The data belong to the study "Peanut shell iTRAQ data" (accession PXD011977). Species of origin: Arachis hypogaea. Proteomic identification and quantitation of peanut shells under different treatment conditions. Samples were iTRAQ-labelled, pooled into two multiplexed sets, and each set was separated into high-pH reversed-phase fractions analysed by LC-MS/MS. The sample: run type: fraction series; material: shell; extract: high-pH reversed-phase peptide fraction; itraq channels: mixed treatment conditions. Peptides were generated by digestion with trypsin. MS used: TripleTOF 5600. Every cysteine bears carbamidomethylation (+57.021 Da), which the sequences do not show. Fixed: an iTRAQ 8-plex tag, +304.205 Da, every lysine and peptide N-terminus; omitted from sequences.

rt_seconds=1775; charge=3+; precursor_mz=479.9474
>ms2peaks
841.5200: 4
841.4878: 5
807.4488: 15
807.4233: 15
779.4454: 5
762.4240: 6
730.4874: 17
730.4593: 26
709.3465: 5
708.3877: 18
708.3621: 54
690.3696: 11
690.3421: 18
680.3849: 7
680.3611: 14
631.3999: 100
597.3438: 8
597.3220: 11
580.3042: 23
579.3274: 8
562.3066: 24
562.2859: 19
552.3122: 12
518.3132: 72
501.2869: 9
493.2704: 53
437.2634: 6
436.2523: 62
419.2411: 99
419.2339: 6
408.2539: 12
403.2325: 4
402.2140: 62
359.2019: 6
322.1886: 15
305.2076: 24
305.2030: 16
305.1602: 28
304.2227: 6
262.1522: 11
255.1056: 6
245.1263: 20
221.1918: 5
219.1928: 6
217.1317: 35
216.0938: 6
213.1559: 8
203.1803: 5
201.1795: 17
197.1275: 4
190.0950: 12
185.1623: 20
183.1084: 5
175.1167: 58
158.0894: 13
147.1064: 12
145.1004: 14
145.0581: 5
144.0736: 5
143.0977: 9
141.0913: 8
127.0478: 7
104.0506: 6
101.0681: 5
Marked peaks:
- 175.1167: y1+ +R
- 322.1886: y2+ +F
- 419.2411: y3+ +P
- 518.3132: y4+ +V
- 631.3999: y5+ +L
- 730.4593: y6+ +V
- 436.2523: b1+ +M
- 493.2704: b2+ +G
- 580.3042: b3+ +S
- 708.3621: b4+ +Q
- 807.4233: b5+ +V
- 158.0894: y1-NH3+
- 305.1602: y2-NH3+
- 402.2140: y3-NH3+
- 501.2869: y4-NH3+
- 841.4878: y7-NH3+
- 562.2859: b3-H2O+
- 690.3421: b4-H2O+
- 408.2539: a1+
- 552.3122: a3+
- 197.1275: int VP
- 217.1317: int PF-CO
- 245.1263: int PF
- 104.0506: immonium M
ID: MGSQVLVPFR
Posterior probability: 99%
Molecular formula: C58[13C]7H108N17[15N]O16S
Precursor mass error: +6.0 ppm
Bond coverage: 9 of 9
Organism: Arachis hypogaea
Stretches of unproven order: none